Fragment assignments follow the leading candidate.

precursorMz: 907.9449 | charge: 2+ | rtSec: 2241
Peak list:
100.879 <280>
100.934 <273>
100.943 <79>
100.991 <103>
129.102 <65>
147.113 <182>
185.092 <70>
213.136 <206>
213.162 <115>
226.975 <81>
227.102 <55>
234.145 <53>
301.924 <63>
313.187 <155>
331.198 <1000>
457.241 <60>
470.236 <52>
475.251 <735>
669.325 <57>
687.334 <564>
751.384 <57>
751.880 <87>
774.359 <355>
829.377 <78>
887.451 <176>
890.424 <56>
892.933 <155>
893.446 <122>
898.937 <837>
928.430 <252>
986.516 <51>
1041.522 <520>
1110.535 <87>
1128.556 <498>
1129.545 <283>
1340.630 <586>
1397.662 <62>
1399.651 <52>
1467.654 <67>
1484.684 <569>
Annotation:
* 147.113 = y1
* 234.145 = y2
* 331.198 = y3
* 475.251 = y5
* 687.334 = y7
* 774.359 = y8
* 887.451 = y9
* 986.516 = y10
* 751.384 = y14++
* 185.092 = b2
* 470.236 = b4
* 829.377 = b7
* 928.430 = b8
* 1041.522 = b9
* 1128.556 = b10
* 1340.630 = b12
* 1397.662 = b13
* 1484.684 = b14
* 129.102 = y1-H2O
* 313.187 = y3-H2O
* 457.241 = y5-H2O
* 669.325 = y7-H2O
* 1110.535 = b10-H2O
* 1467.654 = b14-NH3
* 898.937 = parent-H2O++
* 213.162 = int(VL)
* 227.102 = int(PE)
* 751.880 = y14++ M+1
Candidate sequences:
1. SPERTEEVLSPDGSPSK (0.99)
Modifications: none
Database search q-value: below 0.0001
Residues whose order the peaks leave open: S1-P2, T5-E7, P11-D12

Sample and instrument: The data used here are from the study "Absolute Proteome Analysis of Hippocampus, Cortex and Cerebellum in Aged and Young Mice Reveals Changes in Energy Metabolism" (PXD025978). Sampled organism(s): Mus musculus. Enzyme used for proteolysis: trypsin. The instrument was Q Exactive HF, and the fragmentation method was HCD.